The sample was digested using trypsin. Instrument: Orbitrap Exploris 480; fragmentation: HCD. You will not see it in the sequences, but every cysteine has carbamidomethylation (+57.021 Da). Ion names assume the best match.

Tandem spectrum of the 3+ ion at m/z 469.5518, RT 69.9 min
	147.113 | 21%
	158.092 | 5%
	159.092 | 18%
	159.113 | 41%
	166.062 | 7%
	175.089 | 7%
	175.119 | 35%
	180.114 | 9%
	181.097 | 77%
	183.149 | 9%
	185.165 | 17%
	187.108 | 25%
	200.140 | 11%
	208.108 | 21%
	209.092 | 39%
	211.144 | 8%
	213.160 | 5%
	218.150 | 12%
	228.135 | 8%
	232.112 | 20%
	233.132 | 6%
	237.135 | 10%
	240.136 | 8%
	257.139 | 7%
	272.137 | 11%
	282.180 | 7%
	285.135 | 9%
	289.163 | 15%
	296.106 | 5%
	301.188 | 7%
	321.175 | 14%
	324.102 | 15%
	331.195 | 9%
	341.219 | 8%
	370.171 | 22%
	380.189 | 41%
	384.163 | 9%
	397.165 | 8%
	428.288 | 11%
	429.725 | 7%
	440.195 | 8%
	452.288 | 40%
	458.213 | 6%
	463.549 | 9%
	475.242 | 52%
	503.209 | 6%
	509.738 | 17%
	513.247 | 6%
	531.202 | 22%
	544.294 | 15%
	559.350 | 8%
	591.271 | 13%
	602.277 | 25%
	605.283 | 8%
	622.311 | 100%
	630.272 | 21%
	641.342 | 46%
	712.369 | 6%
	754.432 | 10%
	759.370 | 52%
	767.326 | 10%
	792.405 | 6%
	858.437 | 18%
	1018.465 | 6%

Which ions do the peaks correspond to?
y4 at 622.311, y3 at 475.242, y5 at 759.370, y5(2+) at 380.189, b2-NH3 at 209.092, y1 at 175.119, b4-H2O at 531.202, b5-H2O at 630.272, b2-H2O at 208.108, y6 at 858.437, immonium W at 159.092, y7(2+) at 509.738, int YC at 324.102, y2 at 289.163, y8(2+) at 591.271, y2-NH3 at 272.137, int VH at 237.135, b6-H2O at 767.326, parent-H2O(3+) at 463.549, int HF at 285.135, int CVH at 397.165, y4-NH3 at 605.283, int HF-CO at 257.139, y6(2+) at 429.725, y7 at 1018.465, y3-NH3 at 458.213, y1-NH3 at 158.092, int YC-CO at 296.106

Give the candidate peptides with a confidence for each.
- QPYCVHFWNR (0.99)